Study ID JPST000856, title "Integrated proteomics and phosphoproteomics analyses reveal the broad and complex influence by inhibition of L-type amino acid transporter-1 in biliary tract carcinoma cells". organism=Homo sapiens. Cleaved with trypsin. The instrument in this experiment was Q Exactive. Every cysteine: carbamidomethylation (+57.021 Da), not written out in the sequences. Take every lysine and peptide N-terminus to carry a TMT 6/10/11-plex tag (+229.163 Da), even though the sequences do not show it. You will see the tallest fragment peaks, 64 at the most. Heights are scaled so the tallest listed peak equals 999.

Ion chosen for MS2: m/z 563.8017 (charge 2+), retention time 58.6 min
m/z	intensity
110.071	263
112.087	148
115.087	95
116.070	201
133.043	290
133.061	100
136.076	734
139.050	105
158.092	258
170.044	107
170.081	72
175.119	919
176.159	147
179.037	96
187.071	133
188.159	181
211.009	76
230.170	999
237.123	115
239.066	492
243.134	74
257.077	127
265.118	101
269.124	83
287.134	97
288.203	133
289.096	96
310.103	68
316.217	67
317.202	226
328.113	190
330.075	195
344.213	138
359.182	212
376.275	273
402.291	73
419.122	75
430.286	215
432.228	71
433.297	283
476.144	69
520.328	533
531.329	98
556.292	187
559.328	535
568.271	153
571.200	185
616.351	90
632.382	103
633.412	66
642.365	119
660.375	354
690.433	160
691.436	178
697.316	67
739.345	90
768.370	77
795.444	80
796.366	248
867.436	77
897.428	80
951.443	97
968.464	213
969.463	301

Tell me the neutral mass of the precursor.
From (m/z − 1.00728) × 2 we get 1125.589 Da.

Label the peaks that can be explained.
175.12 y1 +R; 568.27 y4 +TYE; 697.32 y5 +E; 317.20 b1 +S; 430.29 b2 +L; 559.33 b3 +E; 660.38 b4 +T; 158.09 y1-17; 287.13 y2-17; 642.37 b4-18; 402.29 a2; 531.33 a3; 632.38 a4; 112.09 imm(R-17); 136.08 imm(Y); 230.17 cleaved tag

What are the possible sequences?
SLETYER (99%)